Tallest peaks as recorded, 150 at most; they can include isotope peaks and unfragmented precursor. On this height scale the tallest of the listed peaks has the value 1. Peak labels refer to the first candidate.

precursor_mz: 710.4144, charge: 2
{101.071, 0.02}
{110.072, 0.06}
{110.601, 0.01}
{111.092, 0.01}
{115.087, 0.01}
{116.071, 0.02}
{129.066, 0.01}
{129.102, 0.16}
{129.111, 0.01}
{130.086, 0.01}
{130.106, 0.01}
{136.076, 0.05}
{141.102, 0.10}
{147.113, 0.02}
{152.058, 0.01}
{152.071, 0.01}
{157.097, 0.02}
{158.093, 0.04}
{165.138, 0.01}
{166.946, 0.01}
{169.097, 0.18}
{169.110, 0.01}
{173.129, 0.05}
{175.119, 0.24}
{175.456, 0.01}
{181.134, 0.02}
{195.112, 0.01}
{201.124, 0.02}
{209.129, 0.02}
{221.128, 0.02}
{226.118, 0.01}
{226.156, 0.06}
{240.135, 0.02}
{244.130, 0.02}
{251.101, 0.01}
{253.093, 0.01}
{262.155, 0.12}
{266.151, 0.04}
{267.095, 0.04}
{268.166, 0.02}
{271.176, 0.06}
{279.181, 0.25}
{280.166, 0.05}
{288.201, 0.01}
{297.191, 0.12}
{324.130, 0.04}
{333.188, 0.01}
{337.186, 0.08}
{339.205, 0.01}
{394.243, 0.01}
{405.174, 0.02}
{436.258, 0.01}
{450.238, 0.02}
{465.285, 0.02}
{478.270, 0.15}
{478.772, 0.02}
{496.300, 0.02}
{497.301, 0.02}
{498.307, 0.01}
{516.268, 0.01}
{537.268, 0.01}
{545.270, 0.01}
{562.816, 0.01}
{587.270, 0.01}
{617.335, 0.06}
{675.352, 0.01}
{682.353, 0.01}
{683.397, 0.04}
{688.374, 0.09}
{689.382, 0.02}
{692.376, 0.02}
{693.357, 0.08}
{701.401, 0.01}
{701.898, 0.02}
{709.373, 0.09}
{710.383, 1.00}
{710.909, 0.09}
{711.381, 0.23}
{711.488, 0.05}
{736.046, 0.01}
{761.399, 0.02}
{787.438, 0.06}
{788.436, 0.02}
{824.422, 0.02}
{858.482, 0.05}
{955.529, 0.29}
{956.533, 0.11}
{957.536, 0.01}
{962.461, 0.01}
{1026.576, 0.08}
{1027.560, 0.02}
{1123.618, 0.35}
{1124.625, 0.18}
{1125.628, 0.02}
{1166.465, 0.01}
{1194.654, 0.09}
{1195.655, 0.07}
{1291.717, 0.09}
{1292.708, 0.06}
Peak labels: 175.119 y(1) +R, 617.335 y(5), 688.374 y(6) +A, 787.438 y(7) +V, 858.482 y(8) +A, 955.529 y(9) +P, 478.270 y(9)²⁺, 1026.576 y(10) +A, 1123.618 y(11) +P, 1194.654 y(12) +A, 1291.717 y(13) +P, 226.156 b(2) +KP, 297.191 b(3) +A, 394.243 b(4) +P, 465.285 b(5) +A, 158.093 y(1)-NH3, 209.129 b(2)-NH3, 279.181 b(3)-H2O, 280.166 b(3)-NH3, 701.401 parent-H2O²⁺, 701.898 parent-NH3²⁺, 141.102 internal-PA-CO, 169.097 internal-PA, 173.129 internal-SL-CO, 201.124 internal-SL, 240.135 internal-APA, 266.151 internal-PAP, 268.166 internal-PAV, 337.186 internal-PAPA, 339.205 internal-APAV, 436.258 internal-PAPAV, 101.071 imm. Q, 478.772 y(9)²⁺+i, 689.382 y(6)+i, 788.436 y(7)+i, 956.533 y(9)+i, 957.536 y(9)+2i, 1124.625 y(11)+i, 1125.628 y(11)+2i, 1195.655 y(12)+i
Best match: KPAPAPAVASLQNR
Estimated probability: 0.90
PTMs: none
Monoisotopic mass: 1418.7994 Da
Error: +10.5 ppm
Precursor neutral mass: 1418.814 Da
Residues the ladder does not order: S10-N13

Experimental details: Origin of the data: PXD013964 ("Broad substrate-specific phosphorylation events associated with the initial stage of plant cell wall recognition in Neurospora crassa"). The specimen is from Neurospora crassa. Sample conditions: strain: FGSC 2489; genotype: wild type; medium: Vogel's salts, pre-grown on 2% sucrose; treatment: glucomannodextrins; dose: 2 mM; time: 2 minute. Digestion was done with trypsin. Instrument used: Q Exactive.